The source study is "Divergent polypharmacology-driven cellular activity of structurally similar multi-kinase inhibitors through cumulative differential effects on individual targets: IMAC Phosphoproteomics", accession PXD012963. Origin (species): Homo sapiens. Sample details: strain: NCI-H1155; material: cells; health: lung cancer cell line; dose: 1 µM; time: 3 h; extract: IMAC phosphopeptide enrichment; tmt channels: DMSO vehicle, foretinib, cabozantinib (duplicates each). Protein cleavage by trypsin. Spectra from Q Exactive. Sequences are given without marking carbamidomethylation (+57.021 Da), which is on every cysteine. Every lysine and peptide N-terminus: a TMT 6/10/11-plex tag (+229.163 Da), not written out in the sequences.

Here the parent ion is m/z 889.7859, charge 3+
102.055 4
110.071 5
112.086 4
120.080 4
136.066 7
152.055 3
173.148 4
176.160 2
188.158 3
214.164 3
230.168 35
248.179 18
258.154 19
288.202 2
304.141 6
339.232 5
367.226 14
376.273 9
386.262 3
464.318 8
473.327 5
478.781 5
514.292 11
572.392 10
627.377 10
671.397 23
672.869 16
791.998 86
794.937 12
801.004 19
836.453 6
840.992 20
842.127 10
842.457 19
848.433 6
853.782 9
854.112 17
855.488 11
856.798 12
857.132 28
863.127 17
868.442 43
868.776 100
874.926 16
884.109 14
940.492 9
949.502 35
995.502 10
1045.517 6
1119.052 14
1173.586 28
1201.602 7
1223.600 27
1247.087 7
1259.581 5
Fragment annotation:
ion	m/z
b1+	367.226
b2+	514.292
b3+	627.377
b5+	855.488
b8+	1259.581
b12++	995.502
b15++	1173.586
y2-CH4SO+	258.154
y2-H2O+	304.141
a1+	339.232
precursor-CH4SO+++	868.442
immonium E	102.055
immonium H	110.071
immonium R-NH3	112.086
immonium F	120.080
tag ion	230.168
precursor-CH4SO+++ isotope	868.776
Candidate: HFILDECDKMLEQLDM(+15.99)R, 90%
Theoretical neutral mass: 2666.3272 Da | Explained intensity: 38% | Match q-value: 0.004 | Protein: Spliceosome RNA helicase DDX39B (DDX39B, Q13838) | Taxon: Homo sapiens | Precursor neutral mass: 2666.336 Da | Residues whose order the peaks leave open: L4-D5, E6-D8, K9-E12, Q13-D15, M16-R17